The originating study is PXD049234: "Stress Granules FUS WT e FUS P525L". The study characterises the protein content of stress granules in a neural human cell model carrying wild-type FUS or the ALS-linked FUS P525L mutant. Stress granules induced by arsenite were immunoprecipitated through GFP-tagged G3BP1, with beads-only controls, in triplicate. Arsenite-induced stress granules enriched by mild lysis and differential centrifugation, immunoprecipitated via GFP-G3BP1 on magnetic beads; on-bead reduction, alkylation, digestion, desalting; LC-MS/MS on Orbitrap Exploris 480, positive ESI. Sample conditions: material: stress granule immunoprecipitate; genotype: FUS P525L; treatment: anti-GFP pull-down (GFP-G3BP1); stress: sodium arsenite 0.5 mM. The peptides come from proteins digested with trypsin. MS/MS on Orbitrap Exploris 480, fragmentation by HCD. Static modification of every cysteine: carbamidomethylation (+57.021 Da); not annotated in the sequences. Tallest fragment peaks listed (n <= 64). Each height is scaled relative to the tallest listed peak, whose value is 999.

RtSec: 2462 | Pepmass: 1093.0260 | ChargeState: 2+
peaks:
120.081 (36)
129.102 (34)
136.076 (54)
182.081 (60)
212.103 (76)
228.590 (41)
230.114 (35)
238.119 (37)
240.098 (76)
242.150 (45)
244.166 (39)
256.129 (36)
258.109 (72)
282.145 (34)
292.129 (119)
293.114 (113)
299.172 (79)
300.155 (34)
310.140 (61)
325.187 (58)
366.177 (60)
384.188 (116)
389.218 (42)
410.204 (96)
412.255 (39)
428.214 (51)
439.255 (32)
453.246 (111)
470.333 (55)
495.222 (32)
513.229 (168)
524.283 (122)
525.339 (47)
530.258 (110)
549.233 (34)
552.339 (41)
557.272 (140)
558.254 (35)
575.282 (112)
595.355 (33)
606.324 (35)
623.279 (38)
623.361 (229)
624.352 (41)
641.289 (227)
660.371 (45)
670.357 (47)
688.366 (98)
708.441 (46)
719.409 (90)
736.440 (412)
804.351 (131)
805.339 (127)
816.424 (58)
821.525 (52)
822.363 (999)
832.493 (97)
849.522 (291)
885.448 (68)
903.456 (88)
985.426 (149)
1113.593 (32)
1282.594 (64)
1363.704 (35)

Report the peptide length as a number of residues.
Its length is 19 residues.

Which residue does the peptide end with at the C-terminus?
It is tyrosine (Y).

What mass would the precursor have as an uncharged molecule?
The neutral mass is 2184.037 Da, from (m/z − 1.00728) × 2.

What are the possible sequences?
EGLQFIQSPLSYPGTQEQY, 0.99

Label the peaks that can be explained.
120.08 (imm. F), 136.08 (imm. Y), 182.08 (y(1)), 212.10 (int TQ-H2O), 230.11 (int TQ), 238.12 (int PGT-H2O), 240.10 (int QE-H2O), 242.15 (int LQ), 256.13 (int PGT), 258.11 (int QE), 282.15 (b(3)-H2O), 292.13 (y(2)-H2O), 293.11 (y(2)-NH3), 299.17 (int GLQ), 300.16 (b(3)), 310.14 (y(2)), 384.19 (int PGTQ), 389.22 (int LQF), 410.20 (b(4)-H2O), 428.21 (b(4)), 513.23 (int PGTQE), 549.23 (y(4)-H2O), 557.27 (b(5)-H2O), 558.25 (b(5)-NH3), 575.28 (b(5)), 641.29 (int PGTQEQ), 660.37 (a(6)), 670.36 (b(6)-H2O), 688.37 (b(6)), 804.35 (y(7)-H2O), 805.34 (y(7)-NH3), 816.42 (b(7)), 822.36 (y(7)), 885.45 (b(8)-H2O), 903.46 (b(8)), 985.43 (y(8)), 1113.59 (b(10)), 1282.59 (y(11))

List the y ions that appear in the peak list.
y1, y2, y7, y8 and y11.

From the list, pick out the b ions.
b3, b4, b5, b6, b7, b8 and b10.

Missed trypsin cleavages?
No, none.

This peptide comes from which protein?
Zinc finger CCCH domain-containing protein 7A (ZC3H7A, Q8IWR0), residues 17 to 35.